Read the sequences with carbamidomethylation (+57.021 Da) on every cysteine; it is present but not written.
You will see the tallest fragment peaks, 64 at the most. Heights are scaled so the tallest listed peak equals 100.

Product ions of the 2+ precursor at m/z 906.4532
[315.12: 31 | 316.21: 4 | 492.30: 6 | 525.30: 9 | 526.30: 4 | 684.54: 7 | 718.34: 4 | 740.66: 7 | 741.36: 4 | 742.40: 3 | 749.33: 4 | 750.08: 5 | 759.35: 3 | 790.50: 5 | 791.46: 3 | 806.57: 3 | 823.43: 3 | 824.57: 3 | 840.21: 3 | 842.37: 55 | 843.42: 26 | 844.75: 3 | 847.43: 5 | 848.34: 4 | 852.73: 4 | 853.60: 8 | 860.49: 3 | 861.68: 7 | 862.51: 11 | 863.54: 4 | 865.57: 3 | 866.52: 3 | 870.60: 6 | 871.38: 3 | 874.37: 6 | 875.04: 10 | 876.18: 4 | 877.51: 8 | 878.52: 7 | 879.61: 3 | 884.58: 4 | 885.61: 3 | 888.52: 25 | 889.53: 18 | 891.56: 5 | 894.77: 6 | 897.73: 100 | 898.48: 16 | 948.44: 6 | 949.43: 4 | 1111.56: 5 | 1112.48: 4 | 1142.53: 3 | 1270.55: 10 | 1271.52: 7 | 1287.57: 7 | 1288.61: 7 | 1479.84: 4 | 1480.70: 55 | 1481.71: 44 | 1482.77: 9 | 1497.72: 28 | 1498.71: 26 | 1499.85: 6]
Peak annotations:
y3 315.12
y5 525.30
y7 790.50
y8 877.51
y9 948.44
y10 1111.56
y15(2+) 842.37
b11 1287.57
b13 1497.72
y8-NH3 860.49
b7-NH3 847.43
b10-NH3 1142.53
b11-NH3 1270.55
b13-H2O 1479.84
b13-NH3 1480.70
precursor-H2O(2+) 897.73
y5+i 526.30
y9+i 949.43
y10+i 1112.48
b11-NH3+i 1271.52
b11+i 1288.61
b13-NH3+i 1481.71
b13+i 1498.71
Call: QPIFSQYASHQPLPQA - 0.99
Modifications: none | Formula: C83H122N22O24 | Precursor mass error: -4.6 ppm | Cleavages seen: 7 of 15 | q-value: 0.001 | Precursor neutral mass: 1810.892 Da | Peptide ends: one end was not made by the enzyme | Stretches of unproven order: P2-Q6, H10-Q11, P12-L13, P14-A16

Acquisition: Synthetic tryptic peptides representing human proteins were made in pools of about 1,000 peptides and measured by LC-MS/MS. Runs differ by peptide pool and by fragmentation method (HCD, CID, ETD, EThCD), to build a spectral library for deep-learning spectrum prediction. Sample details: run type: standard; material: synthetic tryptic peptide pool. These are CID spectra acquired on Orbitrap Fusion ETD. Fragment m/z values are accurate only to about 0.5. Sample: chemically synthesised peptides.